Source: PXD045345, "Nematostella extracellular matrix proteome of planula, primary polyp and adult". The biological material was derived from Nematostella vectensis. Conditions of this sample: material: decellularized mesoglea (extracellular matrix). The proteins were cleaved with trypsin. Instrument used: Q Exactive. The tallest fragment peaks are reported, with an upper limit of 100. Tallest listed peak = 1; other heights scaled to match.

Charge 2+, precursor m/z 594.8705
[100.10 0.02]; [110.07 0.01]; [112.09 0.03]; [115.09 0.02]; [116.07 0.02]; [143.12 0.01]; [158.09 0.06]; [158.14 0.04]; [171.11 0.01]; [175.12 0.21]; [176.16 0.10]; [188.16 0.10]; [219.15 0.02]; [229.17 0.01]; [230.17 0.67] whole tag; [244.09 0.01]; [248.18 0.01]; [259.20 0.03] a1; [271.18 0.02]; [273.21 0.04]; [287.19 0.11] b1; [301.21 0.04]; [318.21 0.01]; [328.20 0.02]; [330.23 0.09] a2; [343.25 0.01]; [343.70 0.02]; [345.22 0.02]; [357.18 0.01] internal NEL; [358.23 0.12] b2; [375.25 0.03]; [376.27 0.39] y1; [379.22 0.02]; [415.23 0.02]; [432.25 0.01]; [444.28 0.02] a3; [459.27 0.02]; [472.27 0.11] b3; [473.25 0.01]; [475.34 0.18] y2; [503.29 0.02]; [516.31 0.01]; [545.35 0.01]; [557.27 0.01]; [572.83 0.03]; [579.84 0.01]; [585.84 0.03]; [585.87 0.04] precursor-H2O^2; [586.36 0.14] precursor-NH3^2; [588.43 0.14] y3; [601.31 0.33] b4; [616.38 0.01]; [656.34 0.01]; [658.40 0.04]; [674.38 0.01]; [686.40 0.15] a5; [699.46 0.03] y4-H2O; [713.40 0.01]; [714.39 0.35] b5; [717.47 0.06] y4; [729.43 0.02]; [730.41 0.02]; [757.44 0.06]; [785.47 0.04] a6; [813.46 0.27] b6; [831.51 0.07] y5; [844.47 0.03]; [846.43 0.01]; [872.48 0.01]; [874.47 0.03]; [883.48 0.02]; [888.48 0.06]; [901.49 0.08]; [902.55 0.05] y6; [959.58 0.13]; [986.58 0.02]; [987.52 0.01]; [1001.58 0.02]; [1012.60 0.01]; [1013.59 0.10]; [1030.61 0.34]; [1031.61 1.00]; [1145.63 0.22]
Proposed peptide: (tmt)-GANELVK(tmt) (confidence 0.60); else (tmt)-GANEIVK(tmt) (confidence 0.40)
I/L variants: identical fragment masses.
Precursor neutral mass: 1187.726 Da